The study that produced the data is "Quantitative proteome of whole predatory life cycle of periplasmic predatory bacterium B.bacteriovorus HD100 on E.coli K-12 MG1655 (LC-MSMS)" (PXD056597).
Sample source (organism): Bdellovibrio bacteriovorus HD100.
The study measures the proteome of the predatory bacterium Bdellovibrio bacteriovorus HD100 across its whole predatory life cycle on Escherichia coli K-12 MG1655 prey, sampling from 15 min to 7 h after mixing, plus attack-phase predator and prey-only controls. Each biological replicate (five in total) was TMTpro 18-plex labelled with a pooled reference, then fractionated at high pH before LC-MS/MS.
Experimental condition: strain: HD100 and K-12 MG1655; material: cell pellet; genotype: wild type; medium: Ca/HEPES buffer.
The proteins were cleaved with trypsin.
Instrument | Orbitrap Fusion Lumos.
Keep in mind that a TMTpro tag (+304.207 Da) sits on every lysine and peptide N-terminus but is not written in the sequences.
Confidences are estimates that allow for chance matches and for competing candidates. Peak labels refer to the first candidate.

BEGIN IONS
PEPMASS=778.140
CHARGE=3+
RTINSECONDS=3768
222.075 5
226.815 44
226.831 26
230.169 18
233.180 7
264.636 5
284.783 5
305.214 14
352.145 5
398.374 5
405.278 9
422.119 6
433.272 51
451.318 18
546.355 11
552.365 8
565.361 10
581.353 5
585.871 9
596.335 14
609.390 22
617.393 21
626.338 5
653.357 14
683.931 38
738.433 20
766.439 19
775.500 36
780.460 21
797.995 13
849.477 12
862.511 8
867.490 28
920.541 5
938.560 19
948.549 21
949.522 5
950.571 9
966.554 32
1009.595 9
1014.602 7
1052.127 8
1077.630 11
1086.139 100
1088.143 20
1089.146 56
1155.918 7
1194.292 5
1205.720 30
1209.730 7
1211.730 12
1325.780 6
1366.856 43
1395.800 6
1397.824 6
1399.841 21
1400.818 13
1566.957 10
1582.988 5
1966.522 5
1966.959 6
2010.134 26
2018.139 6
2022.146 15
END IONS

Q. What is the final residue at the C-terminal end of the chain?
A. The residue is lysine (K).

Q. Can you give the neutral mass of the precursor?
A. Using (m/z − 1.00728) × 3, the mass is 2331.398 Da.

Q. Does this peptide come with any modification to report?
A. The answer is no.

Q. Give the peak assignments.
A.
y1	451.318
y2	552.365
y3	609.390
y4	738.433
y5²⁺	585.871
y7	1366.856
y7²⁺	683.931
y9	1566.957
y12²⁺	950.571
b1	433.272
b2	596.335
b3	653.357
b4	766.439
b5	867.490
b6	966.554
b9²⁺	797.995
b10²⁺	862.511
b5-H2O	849.477
b6-H2O	948.549
b6-NH3	949.522
a1	405.278
cleaved tag	305.214

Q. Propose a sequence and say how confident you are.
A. QYGITVPVKEGTK
Confidence: 99%
Probable co-eluting peptide: QLAYPINK (2+, m/z 777.98): b2 546.355, y2 565.361, b3 617.393, y4 775.500, b4 780.460, y5 938.560, y6 1009.595